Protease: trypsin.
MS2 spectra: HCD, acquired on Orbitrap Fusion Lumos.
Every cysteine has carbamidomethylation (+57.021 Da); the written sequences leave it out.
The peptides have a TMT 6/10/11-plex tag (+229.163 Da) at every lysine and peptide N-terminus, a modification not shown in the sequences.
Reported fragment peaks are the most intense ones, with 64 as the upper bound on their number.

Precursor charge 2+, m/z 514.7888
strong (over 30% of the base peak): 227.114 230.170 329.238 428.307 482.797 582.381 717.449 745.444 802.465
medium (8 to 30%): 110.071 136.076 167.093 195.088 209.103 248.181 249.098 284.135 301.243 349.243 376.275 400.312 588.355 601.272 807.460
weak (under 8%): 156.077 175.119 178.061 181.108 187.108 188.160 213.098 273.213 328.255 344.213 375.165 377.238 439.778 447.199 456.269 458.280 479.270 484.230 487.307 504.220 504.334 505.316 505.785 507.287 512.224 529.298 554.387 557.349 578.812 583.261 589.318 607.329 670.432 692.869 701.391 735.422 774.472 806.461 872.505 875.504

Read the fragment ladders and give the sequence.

A precursor at m/z 514.7888 with charge 2+ means a neutral mass of 1027.563 Da.

Beginning at water plus a proton (19.018), read the y ions from the C-terminus:
y2 227.114: +208.096 = maybe A + H; order not shown
y3 284.135: +57.021 = G
y4 447.199: +163.064 = Y
y5 504.220: +57.021 = G
y6 601.272: +97.052 = P
End of the y ladder to MH+: 427.30 = maybe V + V, after taking off the terminal +229.16

b ladder, starting at 1.007 for a proton, read from the N-terminus:
b1 329.238: +328.231 = V with the terminal +229.16
b2 428.307: +99.069 = V
b4 582.381: +154.074 = maybe G + P; order not shown
b5 745.444: +163.063 = Y
b6 802.465: +57.021 = G
From the end of the b ladder to the whole peptide (MH+, less water): 208.09 = maybe A + H; order not shown

These singly charged ions give only part of the sequence: VVPGYG[208.096 Da].

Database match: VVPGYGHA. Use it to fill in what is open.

HA weighs 208.096, for the gap of 208.096.
The whole peptide comes to 1027.565 Da, against 1027.563 measured.

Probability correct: 99%
Peak annotations:
- H immonium, 110.071
- Y immonium, 136.076
- int. GH-CO, 167.093
- int. GH, 195.088
- y2-H2O, 209.103
- y2, 227.114
- cleaved tag, 230.170
- y3, 284.135
- a1, 301.243
- b1, 329.238
- int. PGYG, 375.165
- a2, 400.312
- b2, 428.307
- y4, 447.199
- y5, 504.220
- precursor-H2O(2+), 505.785
- int. PGYGH, 512.224
- a4, 554.387
- b4, 582.381
- y6, 601.272
- a5, 717.449
- b5, 745.444
- a6, 774.472
- b6, 802.465